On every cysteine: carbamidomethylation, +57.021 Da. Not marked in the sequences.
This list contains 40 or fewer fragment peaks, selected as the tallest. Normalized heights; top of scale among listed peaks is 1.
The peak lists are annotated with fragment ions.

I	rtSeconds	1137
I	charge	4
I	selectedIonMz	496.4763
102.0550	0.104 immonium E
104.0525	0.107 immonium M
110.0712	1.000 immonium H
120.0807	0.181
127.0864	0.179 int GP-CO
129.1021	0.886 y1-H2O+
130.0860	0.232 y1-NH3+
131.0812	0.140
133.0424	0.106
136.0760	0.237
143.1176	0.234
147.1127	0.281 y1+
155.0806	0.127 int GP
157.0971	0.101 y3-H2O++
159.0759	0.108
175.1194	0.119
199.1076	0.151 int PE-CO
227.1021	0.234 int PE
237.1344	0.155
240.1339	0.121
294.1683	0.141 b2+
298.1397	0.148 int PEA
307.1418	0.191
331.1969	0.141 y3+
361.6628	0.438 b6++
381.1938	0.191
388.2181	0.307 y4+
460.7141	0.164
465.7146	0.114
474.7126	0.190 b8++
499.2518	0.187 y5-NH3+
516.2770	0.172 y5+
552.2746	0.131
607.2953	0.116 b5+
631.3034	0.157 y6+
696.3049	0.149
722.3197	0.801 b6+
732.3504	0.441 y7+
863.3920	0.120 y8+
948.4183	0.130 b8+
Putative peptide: RHSPEDPEATMTDQGPSK [secure]
Modifications: none; Elemental formula: C80H127N25O32S; Error: -2.0 ppm; Backbone bonds with an ion: 11 of 17; Order not shown by the fragments: R1-H2, S3-E5, P7-E8, A9-T10, P16-S17

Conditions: Recorded for this sample: run type: standard. MS2 fragmentation method: HCD. These are synthetic peptides, not a digest.